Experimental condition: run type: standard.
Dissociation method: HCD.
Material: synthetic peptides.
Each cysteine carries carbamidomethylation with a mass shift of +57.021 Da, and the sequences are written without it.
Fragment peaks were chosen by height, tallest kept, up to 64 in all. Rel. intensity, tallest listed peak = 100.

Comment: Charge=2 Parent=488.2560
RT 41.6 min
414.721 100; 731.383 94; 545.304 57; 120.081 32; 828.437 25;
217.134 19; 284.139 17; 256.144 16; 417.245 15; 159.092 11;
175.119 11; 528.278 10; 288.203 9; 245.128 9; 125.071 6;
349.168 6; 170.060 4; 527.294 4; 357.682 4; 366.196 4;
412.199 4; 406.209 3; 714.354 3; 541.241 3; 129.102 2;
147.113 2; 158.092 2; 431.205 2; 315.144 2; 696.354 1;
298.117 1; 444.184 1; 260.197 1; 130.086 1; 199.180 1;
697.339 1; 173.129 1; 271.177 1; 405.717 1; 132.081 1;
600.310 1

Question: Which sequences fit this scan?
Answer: FPWQELR
ID confidence: 0.99

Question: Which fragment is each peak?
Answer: 120.081: Imm-F | 158.092: y1-17 | 159.092: Imm-W | 175.119: y1 | 217.134: a2 | 245.128: b2 | 256.144: int. PW-28 | 271.177: y2-17 | 284.139: int. PW | 288.203: y2 | 315.144: int. WQ | 357.682: y5-17^2 | 366.196: y5^2 | 405.717: y6-18^2 | 406.209: y6-17^2 | 412.199: int. PWQ | 414.721: y6^2 | 417.245: y3 | 431.205: b3 | 444.184: int. WQE | 527.294: y4-18 | 528.278: y4-17 | 541.241: int. PWQE | 545.304: y4 | 714.354: y5-17 | 731.383: y5 | 828.437: y6

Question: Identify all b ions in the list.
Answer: b2 and b3.

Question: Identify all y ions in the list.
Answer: y1, y2, y3, y4, y5 and y6.

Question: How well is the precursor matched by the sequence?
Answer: The calculated m/z equals 488.2560; accordingly, the error equals 0.0 ppm.

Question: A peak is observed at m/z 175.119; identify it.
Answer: The m/z 175.119 peak is y1, meaning the last residue (R), charge 1+.